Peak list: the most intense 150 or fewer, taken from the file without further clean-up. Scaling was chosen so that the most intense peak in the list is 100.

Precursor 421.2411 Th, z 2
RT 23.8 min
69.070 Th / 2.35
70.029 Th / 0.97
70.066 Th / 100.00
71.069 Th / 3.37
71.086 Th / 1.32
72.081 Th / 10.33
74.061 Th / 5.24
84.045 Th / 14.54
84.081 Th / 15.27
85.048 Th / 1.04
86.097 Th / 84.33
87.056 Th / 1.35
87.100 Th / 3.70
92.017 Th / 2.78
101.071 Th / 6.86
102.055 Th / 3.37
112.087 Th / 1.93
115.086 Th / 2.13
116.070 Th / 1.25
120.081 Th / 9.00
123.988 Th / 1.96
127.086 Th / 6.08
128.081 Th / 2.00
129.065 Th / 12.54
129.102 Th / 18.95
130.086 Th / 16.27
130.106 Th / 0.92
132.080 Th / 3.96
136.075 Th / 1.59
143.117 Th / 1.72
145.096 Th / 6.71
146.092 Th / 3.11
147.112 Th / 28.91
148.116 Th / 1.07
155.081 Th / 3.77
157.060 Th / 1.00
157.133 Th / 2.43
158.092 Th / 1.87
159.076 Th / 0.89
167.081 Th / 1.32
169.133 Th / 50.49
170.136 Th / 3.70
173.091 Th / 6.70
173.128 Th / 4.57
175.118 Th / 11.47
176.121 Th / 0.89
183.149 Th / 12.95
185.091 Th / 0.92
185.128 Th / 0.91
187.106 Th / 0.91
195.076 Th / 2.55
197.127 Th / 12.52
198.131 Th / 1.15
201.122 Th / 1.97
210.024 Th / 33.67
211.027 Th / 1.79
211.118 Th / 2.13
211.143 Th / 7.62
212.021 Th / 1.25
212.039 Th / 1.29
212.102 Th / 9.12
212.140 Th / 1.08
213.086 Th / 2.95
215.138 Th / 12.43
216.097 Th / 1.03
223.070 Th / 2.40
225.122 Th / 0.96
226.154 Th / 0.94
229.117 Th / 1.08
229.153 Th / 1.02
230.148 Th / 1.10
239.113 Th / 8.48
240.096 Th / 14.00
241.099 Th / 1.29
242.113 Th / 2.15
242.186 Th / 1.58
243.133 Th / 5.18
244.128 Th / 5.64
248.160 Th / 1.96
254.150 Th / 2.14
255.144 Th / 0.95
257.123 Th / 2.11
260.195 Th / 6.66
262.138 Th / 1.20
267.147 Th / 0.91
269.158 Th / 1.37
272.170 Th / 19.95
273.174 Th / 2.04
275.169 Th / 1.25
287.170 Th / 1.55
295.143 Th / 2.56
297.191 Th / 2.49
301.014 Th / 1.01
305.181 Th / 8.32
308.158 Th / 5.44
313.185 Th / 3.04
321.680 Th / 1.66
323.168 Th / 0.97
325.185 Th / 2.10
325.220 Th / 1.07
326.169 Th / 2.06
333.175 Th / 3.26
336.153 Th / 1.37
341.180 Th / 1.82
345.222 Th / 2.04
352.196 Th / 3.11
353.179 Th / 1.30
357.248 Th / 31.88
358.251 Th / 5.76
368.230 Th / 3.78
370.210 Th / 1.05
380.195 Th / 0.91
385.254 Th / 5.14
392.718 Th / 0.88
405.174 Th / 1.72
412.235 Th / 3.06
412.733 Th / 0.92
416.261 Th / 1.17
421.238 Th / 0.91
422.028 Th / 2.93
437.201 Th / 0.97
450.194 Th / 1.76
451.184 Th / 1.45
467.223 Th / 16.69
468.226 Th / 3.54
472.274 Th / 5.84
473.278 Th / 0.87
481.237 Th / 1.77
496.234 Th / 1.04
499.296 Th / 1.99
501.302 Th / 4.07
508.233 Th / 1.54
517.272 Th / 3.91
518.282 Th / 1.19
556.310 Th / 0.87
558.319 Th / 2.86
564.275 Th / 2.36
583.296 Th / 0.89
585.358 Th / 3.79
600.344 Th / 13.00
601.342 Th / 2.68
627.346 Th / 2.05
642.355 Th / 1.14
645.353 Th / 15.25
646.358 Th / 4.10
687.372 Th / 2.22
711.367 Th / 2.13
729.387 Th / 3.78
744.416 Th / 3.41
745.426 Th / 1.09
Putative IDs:
  QQIDPLK | 99%
Modifications: none
Theoretical neutral mass: 840.4705 Da
Backbone bonds with an ion: 5 of 6
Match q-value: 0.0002
Source protein: GmrSD restriction endonucleases N-terminal domain-containing protein (NITMOv2_1306, A0A0K2GA33)
Location: 60-66
Precursor neutral mass: 840.468 Da
Labelled peaks:
ion	m/z
y1	147.112
y2	260.195
y3	357.248
y4	472.274
y5	585.358
b2	257.123
b3	370.210
y1-H2O	129.102
y1-NH3	130.086
y2-H2O	242.186
b2-H2O	239.113
b2-NH3	240.096
b3-H2O	352.196
b3-NH3	353.179
b4-H2O	467.223
b5-H2O	564.275
a1	101.071
precursor-H2O^2+	412.235
precursor^2+	421.238
internal PL-CO	183.149
internal DP-CO	185.091
internal ID-CO	201.122
internal PL	211.143
internal DP	213.086
internal ID	229.117
internal IDP	326.169
immonium P	70.066
immonium Q-NH3	84.045
immonium K-NH3	84.081
immonium L/I	86.097
immonium P iso1	71.069
immonium Q-NH3 iso1	85.048
immonium L/I iso1	87.100
y1-H2O iso1	130.106
y1 iso1	148.116
b2-NH3 iso1	241.099
y3 iso1	358.251
b4-H2O iso1	468.226
y4 iso1	473.278
Probable second peptide in the scan: GPGIGDVAR/2 at m/z 421.23, with b2 155.081, y1 175.118, b3 212.102, b4 325.185, y3 345.222, y5 517.272, y7 687.372

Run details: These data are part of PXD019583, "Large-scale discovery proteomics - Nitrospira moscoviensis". Taxonomy: Nitrospira moscoviensis. Conditions of this sample: run type: fraction series; strain: M-1; genome: NZ_CP011801.1; material: cells; medium: NOB mineral salts medium with nitrite; setting: membrane bioreactor, steady state; extract: soluble protein fraction, high pH reversed-phase fractionated; fraction: high pH fraction 2. Digestion: trypsin. Acquisition was done on Q Exactive.